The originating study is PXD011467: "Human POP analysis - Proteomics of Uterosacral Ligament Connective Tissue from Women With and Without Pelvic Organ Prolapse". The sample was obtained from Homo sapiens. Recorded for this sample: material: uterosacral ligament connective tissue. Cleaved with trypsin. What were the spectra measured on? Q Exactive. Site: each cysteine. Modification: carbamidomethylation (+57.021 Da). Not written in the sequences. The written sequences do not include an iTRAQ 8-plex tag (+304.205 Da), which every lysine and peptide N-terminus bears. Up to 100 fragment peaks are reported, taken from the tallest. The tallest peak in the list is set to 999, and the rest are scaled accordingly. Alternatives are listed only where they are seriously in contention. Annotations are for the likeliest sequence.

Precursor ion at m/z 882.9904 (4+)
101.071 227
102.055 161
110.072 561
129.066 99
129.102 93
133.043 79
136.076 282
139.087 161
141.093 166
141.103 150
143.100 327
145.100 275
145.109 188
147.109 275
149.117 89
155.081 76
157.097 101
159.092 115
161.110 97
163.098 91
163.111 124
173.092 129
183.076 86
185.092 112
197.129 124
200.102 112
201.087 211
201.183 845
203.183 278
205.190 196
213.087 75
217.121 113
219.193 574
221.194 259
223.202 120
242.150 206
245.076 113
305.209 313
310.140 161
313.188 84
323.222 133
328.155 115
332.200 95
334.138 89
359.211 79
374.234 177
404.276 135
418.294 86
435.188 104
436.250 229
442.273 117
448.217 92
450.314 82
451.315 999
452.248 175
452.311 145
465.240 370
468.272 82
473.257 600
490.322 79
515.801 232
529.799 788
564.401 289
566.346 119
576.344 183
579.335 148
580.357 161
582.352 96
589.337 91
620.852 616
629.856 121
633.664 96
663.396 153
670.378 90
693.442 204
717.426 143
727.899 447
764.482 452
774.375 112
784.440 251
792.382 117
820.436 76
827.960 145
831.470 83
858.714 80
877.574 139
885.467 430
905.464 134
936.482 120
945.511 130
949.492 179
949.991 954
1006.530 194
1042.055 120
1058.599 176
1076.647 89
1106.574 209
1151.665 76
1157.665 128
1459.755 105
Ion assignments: y1 451.315 | b12^2 949.991 | y4 764.482 | b8^2 727.899 | b11^2 885.467 | whole tag 305.209 | y2 564.401 | b9^2 784.440 | immonium Q 101.071 | b15^2 1106.574 | y3 693.442 | b13^2 1006.530 | b5^2 576.344 | y4-NH3^2 374.234 | immonium E 102.055 | b10^2 827.960 | y5 877.574 | b14^2 1042.055 | b7^2 670.378 | y7 1076.647 | int. LQA 313.188 | b3^2 490.322 | b5 1151.665
Interpretation: KLEGDSTDLSDQ(+0.98)IAELQAQIAELK (confident)
Modified residues: deamidation on Q12; Theoretical neutral mass: 3527.9339 Da; Precursor mass error: -0.4 ppm; Matched intensity: 31%; Bond coverage: 17 of 23; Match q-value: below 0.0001; Protein: Myosin-9 (MYH9, P35579); Taxon: Homo sapiens; Observed mass: 3527.932 Da